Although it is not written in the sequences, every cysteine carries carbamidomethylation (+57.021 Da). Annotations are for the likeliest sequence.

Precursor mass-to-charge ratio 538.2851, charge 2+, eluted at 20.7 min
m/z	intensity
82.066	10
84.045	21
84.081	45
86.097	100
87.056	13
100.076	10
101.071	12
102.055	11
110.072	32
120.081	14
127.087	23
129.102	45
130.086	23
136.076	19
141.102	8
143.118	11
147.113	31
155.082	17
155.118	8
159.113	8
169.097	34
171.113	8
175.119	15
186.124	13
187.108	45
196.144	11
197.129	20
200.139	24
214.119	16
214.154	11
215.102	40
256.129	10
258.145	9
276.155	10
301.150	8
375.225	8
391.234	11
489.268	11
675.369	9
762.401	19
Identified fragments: 84.05 (imm E-H2O), 84.08 (imm K-NH3), 87.06 (imm N), 102.06 (imm E), 129.10 (y1-H2O), 130.09 (y1-NH3), 147.11 (y1), 187.11 (a2), 215.10 (b2), 258.15 (y2-H2O), 276.16 (y2), 301.15 (SVN internal), 375.23 (y3), 489.27 (y4), 675.37 (y6), 762.40 (y7)
Peptide call: VDVSSVNVEK, confident
Measured neutral mass: 1074.556 Da

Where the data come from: The digestion used trypsin. Fragmented using HCD.